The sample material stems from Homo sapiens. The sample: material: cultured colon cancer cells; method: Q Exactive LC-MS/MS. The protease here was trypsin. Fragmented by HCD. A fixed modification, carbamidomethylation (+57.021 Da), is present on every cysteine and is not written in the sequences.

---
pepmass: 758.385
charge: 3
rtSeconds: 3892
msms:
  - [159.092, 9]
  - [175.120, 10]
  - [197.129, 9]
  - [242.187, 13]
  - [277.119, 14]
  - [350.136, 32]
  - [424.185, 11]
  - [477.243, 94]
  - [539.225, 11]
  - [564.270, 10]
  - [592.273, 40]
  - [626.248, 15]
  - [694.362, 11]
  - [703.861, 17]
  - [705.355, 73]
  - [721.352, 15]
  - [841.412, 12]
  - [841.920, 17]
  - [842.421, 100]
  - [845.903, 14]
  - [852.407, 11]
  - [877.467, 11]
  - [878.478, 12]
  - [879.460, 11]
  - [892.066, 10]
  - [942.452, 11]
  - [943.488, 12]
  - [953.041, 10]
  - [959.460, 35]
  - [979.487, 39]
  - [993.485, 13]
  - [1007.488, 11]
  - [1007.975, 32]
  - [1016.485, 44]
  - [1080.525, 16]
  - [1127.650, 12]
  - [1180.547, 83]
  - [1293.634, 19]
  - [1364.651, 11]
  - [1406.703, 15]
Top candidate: IKSDFFELLSNHHLDSQSR
Est. probability: 99%
Mods: none
Theoretical neutral mass: 2272.1236 Da
Cleavages seen: 12 of 18
Source protein: Transcription elongation regulator 1 (TCERG1, O14776)
Protein positions: 795-813
Taxon: Homo sapiens
Residues whose order the peaks leave open: S3-F5, F6-E7, S10-N11, S16-S18
Peak assignments: 842.421 = y_7; 477.243 = y_4; 1180.547 = y_10; 705.355 = y_6; 1016.485 = y_17^2+; 592.273 = y_5; 979.487 = y_8; 1007.975 = y_17-NH3^2+; 350.136 = int SDF; 1293.634 = y_11; 703.861 = y_12^2+; 841.920 = y_14^2+; 1080.525 = y_18^2+; 721.352 = b_6-NH3; 1406.703 = y_12; 277.119 = int FE; 242.187 = b_2; 1007.488 = y_17-H2O^2+; 424.185 = int FFE; 175.120 = y_1